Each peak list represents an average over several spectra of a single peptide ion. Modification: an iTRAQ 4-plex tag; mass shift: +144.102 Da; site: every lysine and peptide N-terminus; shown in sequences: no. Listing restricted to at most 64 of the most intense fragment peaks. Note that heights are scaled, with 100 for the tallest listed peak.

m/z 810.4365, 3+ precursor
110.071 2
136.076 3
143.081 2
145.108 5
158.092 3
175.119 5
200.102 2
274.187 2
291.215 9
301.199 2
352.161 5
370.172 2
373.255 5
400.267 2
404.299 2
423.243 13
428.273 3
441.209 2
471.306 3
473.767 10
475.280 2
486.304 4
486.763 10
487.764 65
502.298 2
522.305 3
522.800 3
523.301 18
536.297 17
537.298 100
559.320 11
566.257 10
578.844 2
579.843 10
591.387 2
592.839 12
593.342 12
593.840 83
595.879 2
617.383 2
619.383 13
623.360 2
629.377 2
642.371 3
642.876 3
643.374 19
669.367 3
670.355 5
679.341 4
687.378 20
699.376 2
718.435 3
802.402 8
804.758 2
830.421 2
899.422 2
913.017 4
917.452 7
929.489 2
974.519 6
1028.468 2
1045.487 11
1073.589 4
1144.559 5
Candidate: MAKPEEVLVVENDQGEVVR
Chance of being right: 0.99
Elemental formula: C99[13C]6H177N27[15N]2O34S
Intensity explained: 67%
Cleavages seen: 14 of 18
Order not fixed by the main ion series: M1-K3, P4-E5, E11-N12
Ion assignments: tag ion = 145.108; y1-NH3 = 158.092; y1 = 175.119; y2 = 274.187; y3 = 373.255; b5(2+) = 423.243; b6(2+) = 487.764; y4 = 502.298; b7(2+) = 537.298; y5 = 559.320; a3 = 591.387; b8(2+) = 593.840; b3 = 619.383; b9(2+) = 643.374; y6-H2O = 669.367; y6-NH3 = 670.355; y6 = 687.378; y7 = 802.402; prec-NH3(3+) = 804.758; y8-NH3 = 899.422; b6 = 974.519; y9-NH3 = 1028.468; y9 = 1045.487; b7 = 1073.589; y10 = 1144.559

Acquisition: The sample analysed here came from Plasmodium falciparum. The fragmentation method was HCD.